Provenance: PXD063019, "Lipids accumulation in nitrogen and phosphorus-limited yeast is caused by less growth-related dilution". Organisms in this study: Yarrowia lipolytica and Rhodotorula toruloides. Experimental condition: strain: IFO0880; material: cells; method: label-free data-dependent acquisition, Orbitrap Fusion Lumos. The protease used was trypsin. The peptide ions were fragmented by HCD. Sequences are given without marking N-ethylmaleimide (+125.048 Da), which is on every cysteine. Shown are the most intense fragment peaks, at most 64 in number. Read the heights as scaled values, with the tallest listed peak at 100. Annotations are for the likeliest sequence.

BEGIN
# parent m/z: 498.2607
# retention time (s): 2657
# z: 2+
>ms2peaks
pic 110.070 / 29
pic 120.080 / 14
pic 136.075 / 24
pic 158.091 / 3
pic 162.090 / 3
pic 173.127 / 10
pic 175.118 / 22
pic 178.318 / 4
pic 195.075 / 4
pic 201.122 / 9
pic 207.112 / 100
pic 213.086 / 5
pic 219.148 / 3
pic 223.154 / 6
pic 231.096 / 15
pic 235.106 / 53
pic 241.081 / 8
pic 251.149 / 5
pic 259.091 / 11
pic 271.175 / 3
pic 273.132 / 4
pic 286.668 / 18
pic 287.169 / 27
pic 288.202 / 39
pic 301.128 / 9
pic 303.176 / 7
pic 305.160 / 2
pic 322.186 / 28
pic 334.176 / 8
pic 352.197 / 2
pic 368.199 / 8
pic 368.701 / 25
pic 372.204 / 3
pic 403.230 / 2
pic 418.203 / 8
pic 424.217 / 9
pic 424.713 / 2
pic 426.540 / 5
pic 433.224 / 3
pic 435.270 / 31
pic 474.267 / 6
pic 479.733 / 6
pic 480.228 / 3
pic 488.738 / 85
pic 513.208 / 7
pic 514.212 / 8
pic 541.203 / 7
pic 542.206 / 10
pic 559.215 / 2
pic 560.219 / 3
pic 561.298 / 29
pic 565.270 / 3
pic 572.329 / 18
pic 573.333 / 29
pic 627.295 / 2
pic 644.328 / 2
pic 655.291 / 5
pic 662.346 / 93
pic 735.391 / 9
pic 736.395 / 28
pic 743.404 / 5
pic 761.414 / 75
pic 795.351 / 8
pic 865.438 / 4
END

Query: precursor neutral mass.
Evaluating 2 × (m/z − 1.00728) gives 994.507 Da.

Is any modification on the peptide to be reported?
None to report.

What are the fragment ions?
y(1) (175.118) | y(2) (288.202) | y(3) (403.230) | y(4) (474.267) | y(5) (561.298) | y(6) (662.346) | y(7) (761.414) | b(2) (235.106) | b(3) (334.176) | y(1)-17 (158.091) | y(2)-17 (271.175) | y(6)-18 (644.328) | y(7)-18 (743.404) | y(7)-18^2 (372.204) | a(2) (207.112) | internal VT-28 (173.127) | internal VT (201.122) | imm F (120.080)

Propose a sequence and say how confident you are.
SFVTSADLR [99%]

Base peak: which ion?
The ion observed at m/z 207.112 is a(2). It represents the first 2 residues (SF), charge 1+, minus CO.

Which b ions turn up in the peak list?
b2 and b3.